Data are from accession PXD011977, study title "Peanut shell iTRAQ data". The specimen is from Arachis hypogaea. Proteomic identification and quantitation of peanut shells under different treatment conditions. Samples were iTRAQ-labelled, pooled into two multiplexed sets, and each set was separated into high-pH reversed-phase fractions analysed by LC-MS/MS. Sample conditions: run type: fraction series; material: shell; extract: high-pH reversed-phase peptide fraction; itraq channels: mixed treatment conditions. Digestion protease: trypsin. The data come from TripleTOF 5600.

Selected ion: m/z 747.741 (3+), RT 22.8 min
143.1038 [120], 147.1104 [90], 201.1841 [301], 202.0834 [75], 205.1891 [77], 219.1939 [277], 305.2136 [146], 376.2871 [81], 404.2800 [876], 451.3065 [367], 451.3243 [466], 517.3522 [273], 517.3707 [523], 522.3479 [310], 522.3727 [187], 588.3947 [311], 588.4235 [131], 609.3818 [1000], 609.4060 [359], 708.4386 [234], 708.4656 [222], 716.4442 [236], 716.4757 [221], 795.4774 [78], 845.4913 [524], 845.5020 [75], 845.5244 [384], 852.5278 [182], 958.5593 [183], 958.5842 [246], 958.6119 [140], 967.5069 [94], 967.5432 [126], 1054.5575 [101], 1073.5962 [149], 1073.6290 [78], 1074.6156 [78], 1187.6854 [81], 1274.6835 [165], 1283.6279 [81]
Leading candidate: [iTRAQ8plex]-VIAQEIDNSN[Deamidated]GSVSAK[iTRAQ8plex] (probable)
Mods: an iTRAQ 8-plex tag on the N-terminus, deamidation on N10 and an iTRAQ 8-plex tag on K16
Calculated monoisotopic mass: 2240.2110 Da
Share of listed intensity explained: 51%
Bond coverage: 13 of 15
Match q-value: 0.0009
Precursor neutral mass: 2240.201 Da
Marked peaks: int. NS (202.0834); tag ion (305.2136); a1 (376.2871); b1 (404.2800); y1 (451.3243); b2 (517.3707); y2 (522.3479); b3 (588.3947); y3 (609.3818); y4 (708.4656); y5 (795.4774); b5 (845.5020); b6 (958.5842); y7 (967.5432); y8 (1054.5575); b7 (1073.6290); b9 (1274.6835); y10 (1283.6279)